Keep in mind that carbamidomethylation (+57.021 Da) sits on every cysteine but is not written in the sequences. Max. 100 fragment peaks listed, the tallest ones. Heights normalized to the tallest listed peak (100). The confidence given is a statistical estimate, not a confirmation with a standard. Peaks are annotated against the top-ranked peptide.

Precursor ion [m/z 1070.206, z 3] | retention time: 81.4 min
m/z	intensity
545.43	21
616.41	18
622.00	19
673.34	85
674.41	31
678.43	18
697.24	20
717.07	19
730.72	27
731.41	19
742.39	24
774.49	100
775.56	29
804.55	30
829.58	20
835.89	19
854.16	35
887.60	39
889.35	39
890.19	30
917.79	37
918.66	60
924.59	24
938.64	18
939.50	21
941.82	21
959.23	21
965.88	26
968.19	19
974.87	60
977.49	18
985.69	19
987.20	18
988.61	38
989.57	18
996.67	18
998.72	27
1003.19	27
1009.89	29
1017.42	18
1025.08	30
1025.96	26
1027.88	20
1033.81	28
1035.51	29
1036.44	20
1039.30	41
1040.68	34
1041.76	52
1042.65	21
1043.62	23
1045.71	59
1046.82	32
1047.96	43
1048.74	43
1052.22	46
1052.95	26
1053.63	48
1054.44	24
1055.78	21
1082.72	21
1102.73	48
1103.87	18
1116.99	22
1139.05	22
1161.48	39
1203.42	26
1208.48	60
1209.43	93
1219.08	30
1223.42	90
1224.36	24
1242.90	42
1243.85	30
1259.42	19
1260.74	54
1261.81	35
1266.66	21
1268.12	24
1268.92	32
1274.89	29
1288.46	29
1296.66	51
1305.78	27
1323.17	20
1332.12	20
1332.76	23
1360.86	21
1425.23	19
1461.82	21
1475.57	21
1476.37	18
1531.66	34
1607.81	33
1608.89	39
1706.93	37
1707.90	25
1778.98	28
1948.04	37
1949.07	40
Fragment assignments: 545.43 -> y5, 616.41 -> y6, 673.34 -> y7, 774.49 -> y8, 887.60 -> y9, 988.61 -> y10, 1045.71 -> y11, 1102.73 -> y12, 1260.74 -> y14, 1203.42 -> y25^2, 1607.81 -> b14, 1706.93 -> b15, 889.35 -> b16^2, 917.79 -> b17^2, 1948.04 -> b18, 974.87 -> b18^2, 1003.19 -> b19^2, 1053.63 -> b20^2, 1268.12 -> b25^2, 1296.66 -> b26^2, 1332.12 -> b27^2, 1531.66 -> b31^2, 1259.42 -> b25-H2O^2, 1323.17 -> b27-H2O^2, 1161.48 -> b10 or b23^2, 674.41 -> y7 13C, 775.56 -> y8 13C, 989.57 -> y10 13C, 1046.82 -> y11 13C, 1103.87 -> y12 13C, 1261.81 -> y14 13C, 1608.89 -> b14 13C, 1707.90 -> b15 13C, 1949.07 -> b18 13C
Leading candidate: EIVEQFGDDQLDAFVAGIGTGGTITGAGEVLK at M+1 - 90%
Modifications: none
Elemental formula: C141H223N35O50
Theoretical neutral mass: 3206.5983 Da
Intensity explained: 40%
Taxon: Bacillus subtilis
Residues whose order the peaks leave open: E1-G7, D8-F14, G28-L31

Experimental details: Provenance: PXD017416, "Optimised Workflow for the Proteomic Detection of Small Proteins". Taxonomy: Bacillus subtilis subsp. subtilis str. 168. Sample details: strain: 168 trp+; material: cells (intracellular proteins); extract: Lys-C digest; method: LTQ Orbitrap Elite, CID. Precursors were fragmented using CID. The fragment scans are low resolution (about ±0.5 m/z).